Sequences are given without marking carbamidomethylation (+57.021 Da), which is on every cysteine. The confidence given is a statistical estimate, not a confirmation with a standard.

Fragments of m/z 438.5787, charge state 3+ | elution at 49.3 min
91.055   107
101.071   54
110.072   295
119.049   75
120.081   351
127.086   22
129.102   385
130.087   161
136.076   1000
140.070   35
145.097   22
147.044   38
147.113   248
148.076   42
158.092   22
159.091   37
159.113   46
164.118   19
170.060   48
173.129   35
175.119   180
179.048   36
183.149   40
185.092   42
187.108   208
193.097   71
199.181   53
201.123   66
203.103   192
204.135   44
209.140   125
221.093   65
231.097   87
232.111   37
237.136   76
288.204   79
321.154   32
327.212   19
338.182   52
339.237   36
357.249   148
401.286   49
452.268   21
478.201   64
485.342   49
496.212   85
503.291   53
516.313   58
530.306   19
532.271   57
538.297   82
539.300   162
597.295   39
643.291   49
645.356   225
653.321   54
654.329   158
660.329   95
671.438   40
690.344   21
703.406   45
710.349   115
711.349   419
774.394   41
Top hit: HVDGSFSVKPLK - high
Modifications: none; Formula: C60H96N16O17; Share of listed intensity explained: 34%; Bond coverage: 6 of 11; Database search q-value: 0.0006
Assignments:
y1-H2O: 129.102
imm(F): 120.081
imm(H): 110.072
y1: 147.113
y10²⁺: 539.300
y1-NH3: 130.087
y3: 357.249
a2: 209.140
b5: 496.212
b2: 237.136
b5-H2O: 478.201
y4: 485.342
b6: 643.291
y6: 671.438
y3-H2O: 339.237

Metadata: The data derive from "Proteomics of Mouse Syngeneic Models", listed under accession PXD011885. The sample is from Mus musculus. Sample details: strain: LLCsr; tumor type: lung cancer; extract: membrane-enriched fraction. Protease for the digest: trypsin. Mass spectrometer: Q Exactive. Fragmentation method: HCD.